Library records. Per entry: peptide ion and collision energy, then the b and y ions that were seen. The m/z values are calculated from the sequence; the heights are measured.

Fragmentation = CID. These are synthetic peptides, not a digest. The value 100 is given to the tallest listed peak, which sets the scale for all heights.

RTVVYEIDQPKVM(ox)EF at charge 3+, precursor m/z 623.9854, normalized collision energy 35
258.156(1) "b2"
295.129(4) "y2"
310.182(1) "b5++"
335.167(1) "y5++"
357.224(2) "b3"
374.703(2) "b6++"
383.694(4) "y6++"
431.245(5) "b7++"
442.164(3) "y3"
447.723(2) "y7++"
456.293(4) "b4"
488.759(8) "b8++"
505.237(4) "y8++"
541.233(2) "y4"
552.788(10) "b9++"
561.779(3) "y9++"
601.314(6) "b10++"
619.356(1) "b5"
665.362(3) "b11++"
669.328(1) "y5"
707.832(1) "y11++"
714.896(12) "b12++"
748.399(22) "b6"
757.366(1) "y12++"
766.380(23) "y6"
788.414(69) "b13++"
852.935(100) "b14++"
857.424(1) "y14++"
861.483(12) "b7"
894.439(3) "y7"
976.510(4) "b8"
1009.466(4) "y8"
1104.568(5) "b9"
1122.550(1) "y9"
1201.621(1) "b10"
1251.593(1) "y10"

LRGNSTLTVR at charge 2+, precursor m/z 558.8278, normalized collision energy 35
175.119(24) "y1"
264.648(1) "b5++"
270.192(13) "b2"
274.187(7) "y2"
295.187(1) "y5++"
315.172(8) "b6++"
327.214(13) "b3"
375.235(7) "y3"
395.725(3) "y7++"
422.238(6) "b8++"
424.235(6) "y8++"
441.257(6) "b4"
488.319(17) "y4"
502.286(31) "y9++"
528.289(36) "b5"
589.367(11) "y5"
629.337(9) "b6"
676.399(10) "y6"
742.421(26) "b7"
790.442(15) "y7"
843.468(22) "b8"
847.463(100) "y8"
942.537(48) "b9"
1003.564(1) "y9"

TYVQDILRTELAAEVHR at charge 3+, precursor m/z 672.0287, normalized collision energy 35
206.127(1) "y3++"
265.118(15) "b2"
270.648(1) "y4++"
306.167(3) "y5++"
312.178(4) "y2"
341.685(3) "y6++"
364.187(5) "b3"
398.227(6) "y7++"
411.246(9) "y3"
462.749(1) "y8++"
492.245(2) "b4"
495.274(10) "b8++"
513.272(2) "y9++"
540.289(19) "y4"
545.798(7) "b9++"
591.323(19) "y10++"
607.272(6) "b5"
610.320(21) "b10++"
611.326(33) "y5"
647.865(17) "y11++"
666.862(1) "b11++"
682.363(29) "y6"
702.380(10) "b12++"
704.407(11) "y12++"
720.356(4) "b6"
737.899(6) "b13++"
761.920(24) "y13++"
795.447(28) "y7"
802.420(4) "b14++"
825.950(63) "y14++"
833.440(5) "b7"
851.954(2) "b15++"
875.484(100) "y15++"
920.484(11) "b16++"
924.490(3) "y8"
957.016(2) "y16++"
989.541(6) "b8"
1025.537(4) "y9"
1090.589(2) "b9"
1219.632(6) "b10"
1332.716(3) "b11"
1403.753(2) "b12"
1407.807(1) "y12"
1474.790(1) "b13"
1603.833(1) "b14"
1702.901(1) "b15"

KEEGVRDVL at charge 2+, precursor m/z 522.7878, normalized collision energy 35
231.170(7) "y2"
258.145(8) "b2"
272.142(1) "b5++"
329.698(1) "y6++"
346.197(1) "y3"
350.193(2) "b6++"
387.187(9) "b3"
394.219(1) "y7++"
407.706(71) "b7++"
444.209(3) "b4"
457.241(81) "b8++"
502.298(11) "y4"
543.277(3) "b5"
601.367(4) "y5"
658.388(44) "y6"
699.378(3) "b6"
787.431(87) "y7"
814.405(13) "b7"
913.474(3) "b8"
916.473(100) "y8"

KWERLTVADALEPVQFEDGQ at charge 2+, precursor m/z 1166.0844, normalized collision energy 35
444.224(1) "b3"
448.167(1) "y4"
595.236(5) "y5"
600.325(2) "b4"
642.359(1) "b11++"
713.409(2) "b5"
723.294(7) "y6"
755.407(2) "b13++"
804.941(1) "b14++"
814.457(2) "b6"
822.363(1) "y7"
868.970(2) "b15++"
913.525(9) "b7"
919.416(53) "y8"
942.504(5) "b16++"
944.476(1) "y17++"
984.562(9) "b8"
1007.026(8) "b17++"
1008.997(1) "y18++"
1048.458(9) "y9"
1064.539(57) "b18++"
1093.050(6) "b19++"
1099.589(48) "b9"
1102.037(6) "y19++"
1170.627(2) "b10"
1232.579(12) "y11"
1283.711(27) "b11"
1347.606(1) "y12"
1412.753(100) "b12"
1418.643(3) "y13"
1509.806(1) "b13"
1517.712(1) "y14"
1608.874(14) "b14"
1618.760(1) "y15"
1731.844(1) "y16"
1736.933(7) "b15"
1884.001(1) "b16"
1887.945(2) "y17"

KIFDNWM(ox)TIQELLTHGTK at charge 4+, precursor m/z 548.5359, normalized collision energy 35
195.131(1) "b3++"
219.462(2) "y6+++"
221.624(2) "y4++"
242.186(7) "b2"
248.160(1) "y2"
257.157(1) "y7+++"
272.148(5) "y5++"
300.171(2) "y8+++"
305.182(9) "y3"
328.690(4) "y6++"
342.857(5) "y9+++"
380.552(12) "y10+++"
385.232(16) "y7++"
389.255(44) "b3"
402.706(18) "b6++"
414.235(9) "y11+++"
442.241(12) "y4"
449.753(9) "y8++"
463.247(24) "y12+++"
476.223(37) "b7++"
504.282(30) "b4"
513.783(40) "y9++"
525.273(56) "y13+++"
526.747(26) "b8++"
543.289(7) "y5"
563.287(6) "y14+++"
570.325(21) "y10++"
583.289(10) "b9++"
601.630(26) "y15+++"
618.325(20) "b5"
620.848(70) "y11++"
629.654(6) "b15+++"
647.318(13) "b10++"
648.661(5) "b16+++"
650.652(15) "y16+++"
656.373(9) "y6"
682.344(22) "b17+++"
688.347(8) "y17+++"
694.366(100) "y12++"
711.840(5) "b11++"
768.382(2) "b12++"
769.457(2) "y7"
787.406(8) "y13++"
804.404(11) "b6"
844.427(1) "y14++"
875.448(1) "b14++"
898.499(2) "y8"
943.977(1) "b15++"
951.439(3) "b7"
972.488(1) "b16++"
975.475(1) "y16++"
1023.012(1) "b17++"
1026.558(1) "y9"
1052.487(2) "b8"
1165.571(1) "b9"